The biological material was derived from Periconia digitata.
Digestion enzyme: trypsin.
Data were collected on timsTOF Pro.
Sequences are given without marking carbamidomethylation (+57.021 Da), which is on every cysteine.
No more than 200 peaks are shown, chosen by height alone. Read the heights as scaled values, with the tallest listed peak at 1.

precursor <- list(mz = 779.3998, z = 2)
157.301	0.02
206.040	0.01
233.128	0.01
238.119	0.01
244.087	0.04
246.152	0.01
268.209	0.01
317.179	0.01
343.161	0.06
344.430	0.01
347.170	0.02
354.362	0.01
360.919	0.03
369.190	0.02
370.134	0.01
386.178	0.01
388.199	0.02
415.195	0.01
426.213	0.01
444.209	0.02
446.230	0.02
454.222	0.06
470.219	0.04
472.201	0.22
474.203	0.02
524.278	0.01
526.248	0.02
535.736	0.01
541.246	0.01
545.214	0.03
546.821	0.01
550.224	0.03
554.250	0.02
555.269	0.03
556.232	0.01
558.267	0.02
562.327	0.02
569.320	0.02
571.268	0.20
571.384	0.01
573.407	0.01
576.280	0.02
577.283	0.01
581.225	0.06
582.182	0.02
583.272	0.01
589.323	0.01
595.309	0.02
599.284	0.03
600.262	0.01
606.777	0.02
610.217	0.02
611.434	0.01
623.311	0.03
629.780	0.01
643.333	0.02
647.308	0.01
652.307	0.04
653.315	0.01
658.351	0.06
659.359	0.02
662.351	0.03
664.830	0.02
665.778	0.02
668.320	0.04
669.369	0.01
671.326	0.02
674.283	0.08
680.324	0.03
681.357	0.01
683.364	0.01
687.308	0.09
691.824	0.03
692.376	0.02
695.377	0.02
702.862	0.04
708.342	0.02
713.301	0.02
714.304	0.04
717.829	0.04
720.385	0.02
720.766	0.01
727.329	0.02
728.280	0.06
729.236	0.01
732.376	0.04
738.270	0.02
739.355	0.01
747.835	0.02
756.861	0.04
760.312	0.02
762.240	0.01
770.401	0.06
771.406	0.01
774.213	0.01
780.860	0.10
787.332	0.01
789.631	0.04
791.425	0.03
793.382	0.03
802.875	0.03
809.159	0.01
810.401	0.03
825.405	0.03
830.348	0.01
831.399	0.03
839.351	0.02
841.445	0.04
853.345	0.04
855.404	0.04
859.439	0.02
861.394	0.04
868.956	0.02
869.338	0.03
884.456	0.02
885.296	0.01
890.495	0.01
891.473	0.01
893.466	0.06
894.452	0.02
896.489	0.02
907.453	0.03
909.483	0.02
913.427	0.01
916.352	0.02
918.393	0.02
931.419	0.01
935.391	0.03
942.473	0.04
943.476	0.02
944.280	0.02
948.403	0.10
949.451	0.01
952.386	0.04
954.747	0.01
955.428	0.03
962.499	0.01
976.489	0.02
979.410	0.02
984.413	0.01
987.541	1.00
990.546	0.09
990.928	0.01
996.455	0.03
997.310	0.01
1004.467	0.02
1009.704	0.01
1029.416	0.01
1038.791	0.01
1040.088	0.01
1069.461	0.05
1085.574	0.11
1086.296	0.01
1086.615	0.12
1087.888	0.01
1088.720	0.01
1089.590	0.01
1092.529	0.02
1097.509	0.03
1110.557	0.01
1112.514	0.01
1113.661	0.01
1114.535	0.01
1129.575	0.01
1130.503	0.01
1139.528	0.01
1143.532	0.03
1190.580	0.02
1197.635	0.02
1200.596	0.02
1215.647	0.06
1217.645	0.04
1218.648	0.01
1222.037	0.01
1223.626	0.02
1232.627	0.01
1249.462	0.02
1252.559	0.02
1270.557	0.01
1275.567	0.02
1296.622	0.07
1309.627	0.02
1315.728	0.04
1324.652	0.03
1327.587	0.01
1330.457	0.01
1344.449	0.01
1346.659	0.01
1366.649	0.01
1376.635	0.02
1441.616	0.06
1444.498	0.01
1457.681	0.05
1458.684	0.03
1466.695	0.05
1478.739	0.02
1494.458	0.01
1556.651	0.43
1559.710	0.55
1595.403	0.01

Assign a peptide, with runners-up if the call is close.
DQVEVPVAASSQISK, very high, 99%

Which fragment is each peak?
244.087 b2 | 343.161 b3 | 444.209 a4 | 472.201 b4 | 554.250 b5-NH3 | 562.327 y5 | 571.268 b5 | 668.320 b6 | 720.385 y7 | 770.401 parent-H2O 2+ | 791.425 y8 | 890.495 y9 | 909.483 b9 | 987.541 y10 | 1086.615 y11 | 1197.635 y12-H2O | 1215.647 y12 | 1324.652 b13

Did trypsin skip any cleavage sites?
Zero missed sites.